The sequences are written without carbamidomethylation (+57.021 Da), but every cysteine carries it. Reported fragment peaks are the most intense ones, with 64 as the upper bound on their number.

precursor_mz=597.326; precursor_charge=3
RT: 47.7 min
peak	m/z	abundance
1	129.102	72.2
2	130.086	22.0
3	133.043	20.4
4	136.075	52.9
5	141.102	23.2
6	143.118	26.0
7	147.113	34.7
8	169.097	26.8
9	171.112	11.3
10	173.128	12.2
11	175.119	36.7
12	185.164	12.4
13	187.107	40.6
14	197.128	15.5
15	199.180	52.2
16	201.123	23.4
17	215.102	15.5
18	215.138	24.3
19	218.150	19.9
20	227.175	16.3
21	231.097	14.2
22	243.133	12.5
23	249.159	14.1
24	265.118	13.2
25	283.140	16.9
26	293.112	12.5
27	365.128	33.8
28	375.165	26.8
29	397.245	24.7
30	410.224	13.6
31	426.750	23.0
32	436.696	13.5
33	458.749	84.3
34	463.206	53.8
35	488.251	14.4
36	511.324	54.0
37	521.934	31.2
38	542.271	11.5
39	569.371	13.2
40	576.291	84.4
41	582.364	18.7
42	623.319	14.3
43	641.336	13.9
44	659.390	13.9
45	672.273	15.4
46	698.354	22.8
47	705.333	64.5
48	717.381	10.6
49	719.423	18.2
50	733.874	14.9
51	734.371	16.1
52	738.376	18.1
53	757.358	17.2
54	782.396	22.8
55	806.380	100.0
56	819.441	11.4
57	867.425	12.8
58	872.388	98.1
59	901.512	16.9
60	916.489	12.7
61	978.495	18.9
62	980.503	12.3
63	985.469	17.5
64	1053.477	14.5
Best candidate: LLPANYADNVHAPPVAK
Match confidence: high
Elemental formula: C82H128N22O23 | Monoisotopic mass: 1788.9523 Da | Backbone bonds with an ion: 9 of 16 | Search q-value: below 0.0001 | Observed mass: 1788.956 Da | Order taken from the database: Y6-V10, P13-V15
Ions assigned: 147.113 y1 | 218.150 y2 | 511.324 y5 | 582.364 y6 | 719.423 y7 | 641.336 y12^2 | 698.354 y13^2 | 733.874 y14^2 | 782.396 y15^2 | 521.934 y15^3 | 227.175 b2 | 129.102 y1-H2O | 130.086 y1-NH3 | 201.123 y2-NH3 | 397.245 y4-NH3 | 199.180 a2 | 283.140 internal PAN | 136.075 Y immonium | 734.371 y14^2+i

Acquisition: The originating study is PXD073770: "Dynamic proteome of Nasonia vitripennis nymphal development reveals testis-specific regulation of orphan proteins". The analysed material came from Nasonia vitripennis. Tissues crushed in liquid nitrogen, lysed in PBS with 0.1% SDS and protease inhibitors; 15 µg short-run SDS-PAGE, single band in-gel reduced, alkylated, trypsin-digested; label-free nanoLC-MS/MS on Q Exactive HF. For digestion, trypsin was used. Recorded on Q Exactive HF.